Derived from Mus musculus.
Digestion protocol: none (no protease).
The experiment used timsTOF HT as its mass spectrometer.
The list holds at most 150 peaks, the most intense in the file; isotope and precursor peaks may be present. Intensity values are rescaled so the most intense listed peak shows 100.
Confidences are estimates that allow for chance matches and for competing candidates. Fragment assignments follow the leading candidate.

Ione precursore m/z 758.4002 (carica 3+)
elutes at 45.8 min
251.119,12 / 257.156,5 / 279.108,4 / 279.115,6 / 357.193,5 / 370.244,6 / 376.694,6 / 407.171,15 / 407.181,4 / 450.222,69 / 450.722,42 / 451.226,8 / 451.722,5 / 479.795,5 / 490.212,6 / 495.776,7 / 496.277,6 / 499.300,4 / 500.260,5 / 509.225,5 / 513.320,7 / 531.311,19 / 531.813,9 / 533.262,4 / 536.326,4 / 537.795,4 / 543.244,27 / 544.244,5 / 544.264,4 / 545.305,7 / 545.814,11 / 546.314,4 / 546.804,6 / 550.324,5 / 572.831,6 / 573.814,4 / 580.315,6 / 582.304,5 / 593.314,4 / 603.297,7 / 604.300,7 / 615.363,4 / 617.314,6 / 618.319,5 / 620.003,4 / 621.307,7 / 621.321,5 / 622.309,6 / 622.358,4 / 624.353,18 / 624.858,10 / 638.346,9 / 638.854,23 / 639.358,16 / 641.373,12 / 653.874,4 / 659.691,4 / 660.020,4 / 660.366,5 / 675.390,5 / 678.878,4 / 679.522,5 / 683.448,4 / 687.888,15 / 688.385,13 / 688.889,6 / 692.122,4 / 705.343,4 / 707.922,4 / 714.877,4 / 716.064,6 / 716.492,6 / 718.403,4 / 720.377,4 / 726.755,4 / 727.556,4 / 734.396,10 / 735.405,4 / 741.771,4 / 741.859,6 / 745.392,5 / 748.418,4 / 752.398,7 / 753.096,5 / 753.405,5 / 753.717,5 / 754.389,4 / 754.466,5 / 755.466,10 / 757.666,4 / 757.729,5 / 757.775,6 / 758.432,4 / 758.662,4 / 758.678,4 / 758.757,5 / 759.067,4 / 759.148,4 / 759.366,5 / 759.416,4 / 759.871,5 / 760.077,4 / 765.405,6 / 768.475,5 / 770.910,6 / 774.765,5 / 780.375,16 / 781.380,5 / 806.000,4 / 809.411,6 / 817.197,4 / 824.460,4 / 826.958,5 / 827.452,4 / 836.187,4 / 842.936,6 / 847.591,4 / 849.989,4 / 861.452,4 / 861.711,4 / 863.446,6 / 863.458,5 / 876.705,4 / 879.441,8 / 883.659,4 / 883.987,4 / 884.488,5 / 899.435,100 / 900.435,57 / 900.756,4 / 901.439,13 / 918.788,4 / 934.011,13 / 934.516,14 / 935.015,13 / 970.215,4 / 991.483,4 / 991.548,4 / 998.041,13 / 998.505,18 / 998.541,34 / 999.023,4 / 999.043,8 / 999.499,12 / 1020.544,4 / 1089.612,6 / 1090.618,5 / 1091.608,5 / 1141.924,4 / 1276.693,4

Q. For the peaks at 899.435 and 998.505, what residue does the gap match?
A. The separation is 99.070, consistent with valine (V) at residue mass 99.068.

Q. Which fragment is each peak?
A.
ion	m/z
y4	543.244
y7 +PMK	899.435
y7++	450.222
y8 +V	998.505
y13++	826.958
y15++ +TL	934.011
y16++ +Q	998.041
b2 +MF	279.115
b3 +Q	407.171
b5 +TL	621.307
b6 +I	734.396
b8++ +QK	495.776
b9 +V	1089.612
b9++	545.305
b10++ +W	638.346
b11++ +V	687.888
b4-H2O	490.212
b5-H2O	603.297
b11-H2O++	678.878
a2	251.119
a5	593.314
p-H2O+++	752.398
internal-PMK	357.193
internal-IQK	370.244
internal-KVWV	513.320
internal-PMKPY	617.314
internal-PMKPYY	780.375
y7++ M+1	450.722
y7++ M+2	451.226
b8++ M+1	496.277
y4 M+1	544.244
internal-PMKPY M+1	618.319
b11++ M+1	688.385
b11++ M+2	688.889
b6 M+1	735.405
internal-PMKPYY M+1	781.380
y13++ M+1	827.452
y7 M+1	900.435
y7 M+2	901.439
y15++ M+1	934.516
y15++ M+2	935.015
b9 M+1	1090.618

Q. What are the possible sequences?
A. MFQTLIQKVWVPMKPYYT
How sure: 99%

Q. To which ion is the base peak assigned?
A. The ion y7 gives the peak at m/z 899.435; it corresponds to the last 7 residues (PMKPYYT), charge 1+.

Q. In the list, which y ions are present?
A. y4, y7, y8, y13, y15 and y16.